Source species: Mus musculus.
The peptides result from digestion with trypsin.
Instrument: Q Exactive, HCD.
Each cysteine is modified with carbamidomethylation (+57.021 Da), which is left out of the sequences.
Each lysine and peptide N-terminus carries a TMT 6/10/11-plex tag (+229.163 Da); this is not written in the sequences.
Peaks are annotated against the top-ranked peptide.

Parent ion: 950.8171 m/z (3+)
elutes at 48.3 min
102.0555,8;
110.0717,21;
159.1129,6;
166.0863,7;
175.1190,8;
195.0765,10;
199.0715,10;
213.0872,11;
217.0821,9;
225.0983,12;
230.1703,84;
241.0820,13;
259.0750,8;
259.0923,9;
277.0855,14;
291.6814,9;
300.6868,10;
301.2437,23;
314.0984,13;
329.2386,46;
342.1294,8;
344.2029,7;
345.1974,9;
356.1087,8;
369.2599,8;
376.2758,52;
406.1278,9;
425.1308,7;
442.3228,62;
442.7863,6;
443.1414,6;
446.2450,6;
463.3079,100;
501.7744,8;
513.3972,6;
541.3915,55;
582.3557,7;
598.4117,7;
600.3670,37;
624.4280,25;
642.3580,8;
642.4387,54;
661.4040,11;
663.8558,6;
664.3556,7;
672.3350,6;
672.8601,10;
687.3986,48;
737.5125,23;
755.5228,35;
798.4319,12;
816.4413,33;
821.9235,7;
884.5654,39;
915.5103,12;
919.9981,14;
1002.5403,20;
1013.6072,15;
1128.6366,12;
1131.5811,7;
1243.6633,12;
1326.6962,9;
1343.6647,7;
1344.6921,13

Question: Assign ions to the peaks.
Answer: 463.3079 (y2), 230.1703 (whole tag), 442.3228 (b2), 541.3915 (b3), 642.4387 (b4), 376.2758 (y1), 687.3986 (y4), 329.2386 (b1), 884.5654 (b6), 600.3670 (y3), 755.5228 (b5), 816.4413 (y5), 624.4280 (b4-H2O), 737.5125 (b5-H2O), 301.2437 (a1), 110.0717 (immonium H), 1002.5403 (y7), 1013.6072 (b7), 277.0855 (internal M[Oxidation]E), 241.0820 (internal EE-H2O), 798.4319 (y5-H2O), 915.5103 (y6), 1243.6633 (b9), 225.0983 (internal SH), 1128.6366 (b8), 199.0715 (internal DT-H2O), 300.6868 (y3^2), 1326.6962 (b10-H2O), 217.0821 (internal DT), 259.0923 (internal EE), 406.1278 (internal M[Oxidation]EE), 291.6814 (y3-H2O^2), 259.0750 (internal M[Oxidation]E-H2O), 102.0555 (immonium E), 501.7744 (y7^2), 344.2029 (y4^2), 1343.6647 (y10-CH4SO), 582.3557 (y3-H2O), 1131.5811 (y8), 513.3972 (a3)

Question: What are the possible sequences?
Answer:
1) VLVTIEEDDTVM[Oxidation]EESVESHSK, probability 99%